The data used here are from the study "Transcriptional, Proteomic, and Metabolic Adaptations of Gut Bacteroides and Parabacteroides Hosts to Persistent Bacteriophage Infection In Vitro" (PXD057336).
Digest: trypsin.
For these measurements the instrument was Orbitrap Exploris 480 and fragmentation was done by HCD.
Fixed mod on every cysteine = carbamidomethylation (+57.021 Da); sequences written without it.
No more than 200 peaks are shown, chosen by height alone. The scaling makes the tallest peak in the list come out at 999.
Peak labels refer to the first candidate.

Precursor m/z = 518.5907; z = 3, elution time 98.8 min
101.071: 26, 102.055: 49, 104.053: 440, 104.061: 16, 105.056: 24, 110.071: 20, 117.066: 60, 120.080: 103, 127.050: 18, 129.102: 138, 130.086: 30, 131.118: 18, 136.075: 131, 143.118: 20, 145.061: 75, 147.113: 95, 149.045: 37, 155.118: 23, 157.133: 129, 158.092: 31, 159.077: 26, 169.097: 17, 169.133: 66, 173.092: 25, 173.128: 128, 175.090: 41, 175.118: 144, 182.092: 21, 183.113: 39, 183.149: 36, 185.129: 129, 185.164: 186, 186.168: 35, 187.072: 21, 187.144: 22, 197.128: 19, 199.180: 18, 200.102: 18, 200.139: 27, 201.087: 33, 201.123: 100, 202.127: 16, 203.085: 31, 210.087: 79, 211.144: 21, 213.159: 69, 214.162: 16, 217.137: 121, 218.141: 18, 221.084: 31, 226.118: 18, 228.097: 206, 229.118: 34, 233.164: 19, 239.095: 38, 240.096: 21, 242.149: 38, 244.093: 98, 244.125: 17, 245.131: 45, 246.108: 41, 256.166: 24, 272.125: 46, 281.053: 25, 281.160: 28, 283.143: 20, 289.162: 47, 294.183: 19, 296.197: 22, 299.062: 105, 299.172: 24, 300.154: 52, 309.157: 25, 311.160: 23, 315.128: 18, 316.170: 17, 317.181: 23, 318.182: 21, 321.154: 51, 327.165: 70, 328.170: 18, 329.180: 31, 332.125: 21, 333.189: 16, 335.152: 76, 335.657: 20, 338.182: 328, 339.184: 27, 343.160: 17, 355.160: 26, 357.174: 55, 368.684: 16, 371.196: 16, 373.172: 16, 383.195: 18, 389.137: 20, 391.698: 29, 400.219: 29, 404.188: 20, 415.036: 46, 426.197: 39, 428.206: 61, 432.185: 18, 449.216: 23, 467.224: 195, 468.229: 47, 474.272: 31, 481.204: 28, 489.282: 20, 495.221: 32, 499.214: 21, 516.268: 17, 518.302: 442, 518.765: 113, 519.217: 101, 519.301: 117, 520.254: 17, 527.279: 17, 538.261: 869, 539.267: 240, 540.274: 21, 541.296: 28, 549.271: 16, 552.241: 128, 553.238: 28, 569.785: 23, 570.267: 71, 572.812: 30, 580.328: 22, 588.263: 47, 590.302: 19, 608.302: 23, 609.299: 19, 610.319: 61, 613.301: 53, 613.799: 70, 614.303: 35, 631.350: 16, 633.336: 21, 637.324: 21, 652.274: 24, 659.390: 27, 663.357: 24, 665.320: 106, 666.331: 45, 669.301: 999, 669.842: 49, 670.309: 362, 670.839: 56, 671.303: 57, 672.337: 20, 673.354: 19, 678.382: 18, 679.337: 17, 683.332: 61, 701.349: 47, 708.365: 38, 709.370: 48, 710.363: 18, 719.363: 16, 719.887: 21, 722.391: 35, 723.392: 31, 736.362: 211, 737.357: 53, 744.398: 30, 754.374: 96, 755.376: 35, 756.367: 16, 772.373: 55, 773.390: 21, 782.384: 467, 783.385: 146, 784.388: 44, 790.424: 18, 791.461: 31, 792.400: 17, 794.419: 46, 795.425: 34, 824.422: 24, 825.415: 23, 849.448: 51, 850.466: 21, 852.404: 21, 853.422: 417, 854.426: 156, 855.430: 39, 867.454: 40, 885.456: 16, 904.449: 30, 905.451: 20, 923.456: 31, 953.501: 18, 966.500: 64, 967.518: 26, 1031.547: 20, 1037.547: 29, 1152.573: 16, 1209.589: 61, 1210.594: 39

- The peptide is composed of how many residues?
  Length: 15 residues.

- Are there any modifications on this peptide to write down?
  None to report.

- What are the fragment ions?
  y1 +R (175.118); y2 +Y (338.182); y3 +E (467.224); y4 +A (538.261); y5 +M (669.301); y5(2+) (335.152); y6 +L (782.384); y6(2+) (391.698); y7 +A (853.422); y8 +L (966.500); y9 +A (1037.547); y10 +D (1152.573); y11 +G (1209.589); b2 +GS (145.061); b3 +T (246.108); b7 (588.263); b8 +L (701.349); b9 +A (772.373); b10 +L (885.456); y1-NH3 (158.092); y2-NH3 (321.154); y3-H2O (449.216); y4-H2O (520.254); y5-NH3 (652.274); b2-H2O (127.050); b3-H2O (228.097); b4-H2O (327.165); b6-H2O (499.214); b8-H2O (683.332); b9-H2O (754.374); b10-H2O (867.454); a2 (117.066); a8 (673.354); AL-CO internal (157.133); DA-CO internal (159.077); AE-CO internal (173.092); TV-CO internal (173.128); MA-CO internal (175.090); TV-H2O internal (183.113); AL internal (185.129); DA internal (187.072); AE internal (201.087); TV internal (201.123); MA internal (203.085); LM-CO internal (217.137); GDA internal (244.093); LM internal (245.131); ALA internal (256.166); VGD internal (272.125); DAL internal (300.154); ALM internal (316.170); MAE internal (332.125); VGDA internal (343.160); GDAL internal (357.174); TVGD internal (373.172); imm. E (102.055); imm. M (104.053); imm. Y (136.075); imm. M iso1 (105.056); TV internal iso1 (202.127); LM-CO internal iso1 (218.141); b4-H2O iso1 (328.170); y5(2+) iso1 (335.657); y2 iso1 (339.184); y3 iso1 (468.229); y4 iso1 (539.267); y4 iso2 (540.274); y5 iso1 (670.309); b9-H2O iso1 (755.376); y6 iso1 (783.385); y6 iso2 (784.388); y7 iso1 (854.426); y7 iso2 (855.430); y11 iso1 (1210.594)

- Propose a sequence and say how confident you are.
  1. GSTVGDALALMAEYR (near certain, 99%)

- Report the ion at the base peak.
  The peak at m/z 669.301 is assigned to y5, which represents the last 5 residues (MAEYR), charge 1+.

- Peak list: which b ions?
  b2, b3, b7, b8, b9 and b10.

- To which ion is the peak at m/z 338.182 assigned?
  For m/z 338.182, the assignment is y2: the last 2 residues (YR), charge 1+.

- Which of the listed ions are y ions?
  y1, y2, y3, y4, y5, y6, y7, y8, y9, y10 and y11.